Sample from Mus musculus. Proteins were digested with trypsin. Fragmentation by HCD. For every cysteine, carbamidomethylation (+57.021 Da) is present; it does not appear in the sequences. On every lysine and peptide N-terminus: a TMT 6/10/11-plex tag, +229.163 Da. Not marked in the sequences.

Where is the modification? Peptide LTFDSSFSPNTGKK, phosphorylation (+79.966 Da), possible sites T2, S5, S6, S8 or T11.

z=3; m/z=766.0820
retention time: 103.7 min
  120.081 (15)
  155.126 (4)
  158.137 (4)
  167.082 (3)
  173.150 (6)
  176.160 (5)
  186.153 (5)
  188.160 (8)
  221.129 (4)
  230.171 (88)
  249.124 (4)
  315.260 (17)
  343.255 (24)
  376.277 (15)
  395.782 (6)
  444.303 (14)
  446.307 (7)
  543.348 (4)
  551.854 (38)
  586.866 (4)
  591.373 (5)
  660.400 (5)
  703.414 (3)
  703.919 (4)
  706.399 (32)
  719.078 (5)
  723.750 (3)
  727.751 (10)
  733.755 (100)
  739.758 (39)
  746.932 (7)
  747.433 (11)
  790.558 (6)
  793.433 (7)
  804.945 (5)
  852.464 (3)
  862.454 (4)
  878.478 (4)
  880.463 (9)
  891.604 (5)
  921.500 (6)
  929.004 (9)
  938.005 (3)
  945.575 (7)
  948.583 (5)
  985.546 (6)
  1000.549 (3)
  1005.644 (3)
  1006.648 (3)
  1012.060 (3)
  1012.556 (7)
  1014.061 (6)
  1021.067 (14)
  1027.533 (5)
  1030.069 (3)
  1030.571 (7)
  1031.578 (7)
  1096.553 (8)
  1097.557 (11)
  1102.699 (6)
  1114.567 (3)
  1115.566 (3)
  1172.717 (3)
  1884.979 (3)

Supporting ion data: b6 at 880.463 and b7 at 1027.533. Fit: S8, not S6. Ion evidence (b5 at 793.433, b6 at 880.463 and b7 at 1027.533) fits S8, not S5. Checked against y4++ at 446.307, y6++ at 551.854 and y6 at 1102.699: S8 fits, no fit for T11. The site is S8, that is, LTFDSSFS(ph)PNTGKK.

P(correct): 99%
Fragment matches: cleaved tag at 230.171, y6++ at 551.854, b4 at 706.399, b1 at 343.255, a1 at 315.260, immonium F at 120.081, y1 at 376.277, b2 at 444.303, b8-H3PO4 isotope at 1097.557, y10-H3PO4++ isotope at 747.433, b6 at 880.463, b8-H3PO4 at 1096.553, y10-H3PO4++ at 746.932, b5 at 793.433, y4++ at 446.307, y3 at 790.558, y6 at 1102.699, y3++ at 395.782, b3 at 591.373, b7 at 1027.533, y4 at 891.604, b6-H2O at 862.454, y9-H3PO4++ isotope at 703.919, y5 isotope at 1006.648, a6 at 852.464, y9-H3PO4++ at 703.414, y5 at 1005.644